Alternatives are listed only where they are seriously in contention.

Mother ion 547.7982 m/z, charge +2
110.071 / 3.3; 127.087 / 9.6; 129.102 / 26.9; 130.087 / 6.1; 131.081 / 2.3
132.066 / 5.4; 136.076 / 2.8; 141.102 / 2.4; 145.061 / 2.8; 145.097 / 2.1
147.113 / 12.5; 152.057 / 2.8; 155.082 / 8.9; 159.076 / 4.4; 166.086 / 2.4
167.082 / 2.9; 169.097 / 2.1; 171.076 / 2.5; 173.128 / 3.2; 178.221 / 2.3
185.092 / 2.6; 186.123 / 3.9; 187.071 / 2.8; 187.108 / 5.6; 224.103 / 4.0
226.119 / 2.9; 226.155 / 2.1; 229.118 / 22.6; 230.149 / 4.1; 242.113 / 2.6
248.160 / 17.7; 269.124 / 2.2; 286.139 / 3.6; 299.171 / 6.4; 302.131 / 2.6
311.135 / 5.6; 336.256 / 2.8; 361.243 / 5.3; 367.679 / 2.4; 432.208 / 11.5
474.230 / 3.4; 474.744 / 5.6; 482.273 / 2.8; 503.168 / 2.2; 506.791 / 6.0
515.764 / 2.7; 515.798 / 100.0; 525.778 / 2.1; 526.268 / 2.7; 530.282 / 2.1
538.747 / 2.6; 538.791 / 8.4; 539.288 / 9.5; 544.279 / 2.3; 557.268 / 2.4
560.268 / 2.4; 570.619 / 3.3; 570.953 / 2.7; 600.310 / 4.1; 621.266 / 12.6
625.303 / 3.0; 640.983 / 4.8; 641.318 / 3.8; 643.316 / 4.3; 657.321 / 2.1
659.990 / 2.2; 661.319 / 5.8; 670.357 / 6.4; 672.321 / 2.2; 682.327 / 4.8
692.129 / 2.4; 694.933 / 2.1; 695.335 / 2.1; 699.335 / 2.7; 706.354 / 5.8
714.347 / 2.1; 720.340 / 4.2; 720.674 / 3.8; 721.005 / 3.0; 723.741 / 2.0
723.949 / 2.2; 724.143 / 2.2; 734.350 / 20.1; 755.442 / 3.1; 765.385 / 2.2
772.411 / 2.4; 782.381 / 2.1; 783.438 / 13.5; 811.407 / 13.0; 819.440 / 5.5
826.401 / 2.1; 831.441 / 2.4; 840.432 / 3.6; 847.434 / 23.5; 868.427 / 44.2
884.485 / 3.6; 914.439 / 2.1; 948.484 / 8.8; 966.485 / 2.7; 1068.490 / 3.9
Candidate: RSTEM[Oxidation]ILTK
Probability: 0.99
Modified residues: oxidation on M5
Precursor mass error: +1.6 ppm
Backbone bonds with an ion: 5 of 8
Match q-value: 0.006
Species: Homo sapiens
Order not fixed by the main ion series: R1-E4
Assignments:
147.113 y1
248.160 y2
361.243 y3
474.230 b4
621.266 b5
311.135 b5²⁺
734.350 b6
367.679 b6²⁺
847.434 b7
948.484 b8
474.744 b8²⁺
129.102 y1-H2O
130.087 y1-NH3
230.149 y2-H2O
557.268 b5-CH4SO
302.131 b5-H2O²⁺
783.438 b7-CH4SO
884.485 b8-CH4SO
706.354 a6
819.440 a7
515.798 p-CH4SO²⁺
538.791 p-H2O²⁺
539.288 p-NH3²⁺

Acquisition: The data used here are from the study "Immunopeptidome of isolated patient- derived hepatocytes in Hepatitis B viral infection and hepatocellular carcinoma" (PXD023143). The specimen is from Homo sapiens. Data were acquired on peptides that had not been treated with a protease. The spectra come from Orbitrap Fusion Lumos, and fragmentation was by HCD.